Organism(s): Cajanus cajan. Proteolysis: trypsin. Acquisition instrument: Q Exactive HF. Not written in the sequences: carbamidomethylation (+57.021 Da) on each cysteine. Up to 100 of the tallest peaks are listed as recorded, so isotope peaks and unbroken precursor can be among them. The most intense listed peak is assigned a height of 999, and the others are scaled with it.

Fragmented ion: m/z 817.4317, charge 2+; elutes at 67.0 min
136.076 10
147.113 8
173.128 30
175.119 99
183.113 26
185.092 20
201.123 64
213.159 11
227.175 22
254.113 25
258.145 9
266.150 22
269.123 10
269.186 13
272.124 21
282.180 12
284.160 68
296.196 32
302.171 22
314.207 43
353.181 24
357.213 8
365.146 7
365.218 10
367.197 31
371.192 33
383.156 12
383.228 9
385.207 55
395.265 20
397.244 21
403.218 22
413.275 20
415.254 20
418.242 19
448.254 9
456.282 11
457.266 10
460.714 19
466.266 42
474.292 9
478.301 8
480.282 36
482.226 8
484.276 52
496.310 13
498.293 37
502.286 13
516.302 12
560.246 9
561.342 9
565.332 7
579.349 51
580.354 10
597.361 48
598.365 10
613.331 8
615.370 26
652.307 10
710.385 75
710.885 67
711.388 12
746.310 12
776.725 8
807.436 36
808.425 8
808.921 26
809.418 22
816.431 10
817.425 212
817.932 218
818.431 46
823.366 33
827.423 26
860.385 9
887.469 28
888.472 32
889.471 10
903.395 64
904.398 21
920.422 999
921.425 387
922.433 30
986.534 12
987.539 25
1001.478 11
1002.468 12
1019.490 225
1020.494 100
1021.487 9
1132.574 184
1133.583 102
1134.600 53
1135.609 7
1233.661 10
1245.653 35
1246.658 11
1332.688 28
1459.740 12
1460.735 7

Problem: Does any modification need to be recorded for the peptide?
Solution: No reportable modification.

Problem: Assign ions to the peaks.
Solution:
136.076  imm. Y
173.128  a2
175.119  y1
183.113  b2-H2O
201.123  b2
213.159  internal-LV
227.175  internal-LL
269.123  internal-PGN
284.160  b3-H2O
296.196  internal-SLL-H2O
302.171  b3
314.207  internal-SLL
371.192  b4-H2O
403.218  internal-TTSL
413.275  internal-SLLV
415.254  internal-TSLL
460.714  y8++
474.292  a5
484.276  b5-H2O
502.286  b5
560.246  internal-PGNYQ
597.361  b6-H2O
598.365  b6-H2O iso1
615.370  b6
652.307  y5
808.425  parent-H2O++
808.921  parent-NH3++
809.418  parent-NH3++ iso1
817.425  parent++
817.932  parent++ iso1
818.431  parent++ iso2
823.366  y7
903.395  y8-NH3
904.398  y8-NH3 iso1
920.422  y8
921.425  y8 iso1
922.433  y8 iso2
1001.478  y9-H2O
1002.468  y9-NH3
1019.490  y9
1020.494  y9 iso1
1132.574  y10
1133.583  y10 iso1
1245.653  y11
1246.658  y11 iso1
1332.688  y12
1459.740  b14
1460.735  b14 iso1

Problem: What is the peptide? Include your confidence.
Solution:
- VTTSLLVPGNYQGER (confidence 99%)

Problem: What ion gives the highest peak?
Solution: The ion y8 accounts for m/z 920.422: the last 8 residues (PGNYQGER), charge 1+.